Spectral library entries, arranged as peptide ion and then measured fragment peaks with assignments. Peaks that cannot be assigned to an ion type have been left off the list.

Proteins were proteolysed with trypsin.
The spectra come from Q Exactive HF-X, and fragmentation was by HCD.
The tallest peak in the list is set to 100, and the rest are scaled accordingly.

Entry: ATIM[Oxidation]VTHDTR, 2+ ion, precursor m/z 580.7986
-----
276.170, 100 y2
173.094, 44 b2
629.306, 41 y5
875.414, 36 y7
110.073, 36 imm(H)
728.378, 34 y6
528.263, 32 y4
494.757, 30 y8++
811.420, 27 y7-CH4SO
175.121, 26 y1
438.213, 24 y7++
155.083, 24 b2-H2O
268.170, 24 b3-H2O
514.271, 23 b5-H2O
145.099, 17 a2
-----
Certainty: 99%

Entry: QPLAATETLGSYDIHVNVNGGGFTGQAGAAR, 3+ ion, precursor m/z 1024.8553
-----
1018.852, 100 parent-H2O+++
393.219, 85 b4-NH3
1074.529, 49 y22++
1376.686, 48 y15
464.257, 46 b5-NH3
1163.570, 41 y13
1296.640, 36 y26++
1181.603, 33 y24++
790.402, 27 b15-H2O++
863.453, 26 y18++
806.912, 25 y17++
322.180, 24 b3-NH3
110.073, 22 imm(H)
565.306, 22 b6-NH3
1049.526, 21 y12
1475.756, 20 y16
1131.079, 20 y23++
839.934, 19 b16-H2O++
1246.122, 18 y25++
1332.158, 17 y27++
947.000, 17 b18-H2O++ 13C
339.207, 16 b3
1329.647, 16 b13-H2O
208.111, 15 b2-H2O
1262.642, 14 y14
896.957, 13 b17-H2O++
175.122, 12 y1
946.497, 11 b18-H2O++
1442.729, 11 b14-H2O
731.387, 10 y8
630.341, 10 y7
1612.819, 10 y17
1046.020, 10 y21++
1066.016, 9 y22-NH3++
445.258, 8 y5
374.220, 8 y4
1287.645, 8 y26-H2O++
992.501, 8 y11
392.235, 8 b4-H2O
1237.615, 8 y25-NH3++
935.481, 7 y10
1002.496, 7 y20++
-----
Certainty: 99%

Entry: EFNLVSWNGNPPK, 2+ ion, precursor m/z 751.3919
-----
341.223, 100 y3
899.448, 71 y8
373.156, 58 b3-H2O
391.167, 44 b3
998.518, 38 y9
249.127, 20 a2
504.253, 19 b4
262.122, 18 FN internal
200.142, 16 NL-CO internal
120.083, 16 imm(F)
812.415, 16 y7
259.111, 15 b2-H2O
244.169, 15 y2
486.241, 14 b4-H2O
277.122, 14 b2
228.137, 14 NL internal
147.115, 12 y1
626.335, 11 y6
476.255, 10 a4
512.290, 9 y5
1111.606, 8 y10
129.104, 7 y1-H2O
1225.648, 7 y11
323.211, 7 y3-H2O
327.207, 7 NLV internal
882.424, 5 y8-NH3
375.209, 5 FNL internal
102.057, 5 a1
-----
Certainty: 90%